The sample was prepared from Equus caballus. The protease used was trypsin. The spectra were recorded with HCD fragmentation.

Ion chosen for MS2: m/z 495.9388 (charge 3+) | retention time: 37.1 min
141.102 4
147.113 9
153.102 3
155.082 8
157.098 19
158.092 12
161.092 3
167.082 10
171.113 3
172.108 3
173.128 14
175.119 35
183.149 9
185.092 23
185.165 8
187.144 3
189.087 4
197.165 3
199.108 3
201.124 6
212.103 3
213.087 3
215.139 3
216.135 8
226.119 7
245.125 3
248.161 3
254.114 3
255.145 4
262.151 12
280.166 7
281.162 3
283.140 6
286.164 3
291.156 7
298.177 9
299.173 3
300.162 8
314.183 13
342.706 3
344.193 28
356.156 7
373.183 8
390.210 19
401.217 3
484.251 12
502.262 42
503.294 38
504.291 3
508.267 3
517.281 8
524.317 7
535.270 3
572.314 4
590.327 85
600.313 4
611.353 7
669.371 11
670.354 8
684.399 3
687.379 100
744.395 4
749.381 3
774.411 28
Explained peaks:
155.082 → GP internal
157.098 → SP-CO internal
158.092 → y1-NH3
161.092 → a2
167.082 → SP-H2O internal
173.128 → LS-CO internal
175.119 → y1
185.092 → SP internal
189.087 → b2
201.124 → LS internal
216.135 → SK internal
226.119 → AGP internal
245.125 → y2-NH3
262.151 → y2
280.166 → PLS-H2O internal
283.140 → GAGP internal
291.156 → b7-H2O++
298.177 → PLS internal
299.173 → b3-H2O
300.162 → b7++
314.183 → KGAG internal
344.193 → y6++
373.183 → y3-NH3
390.210 → y3
484.251 → b6-H2O
502.262 → b6
503.294 → y4
572.314 → y5-H2O
590.327 → y5
669.371 → y6-H2O
670.354 → y6-NH3
687.379 → y6
774.411 → y7
Ranked matches: {"TSKGAGPLSPSIQSR": "almost certain"}
PTMs: none
Theoretical neutral mass: 1484.7947 Da
Precursor error: -0.1 ppm
Matched intensity: 82%
Protein: Receptor-type tyrosine-protein phosphatase F (PTPRF, F7DNP8)
Protein positions: 992-1006
Protein's organism: Equus caballus
Neutral mass: 1484.795 Da
Order not shown by the fragments: T1-S2, K3-G6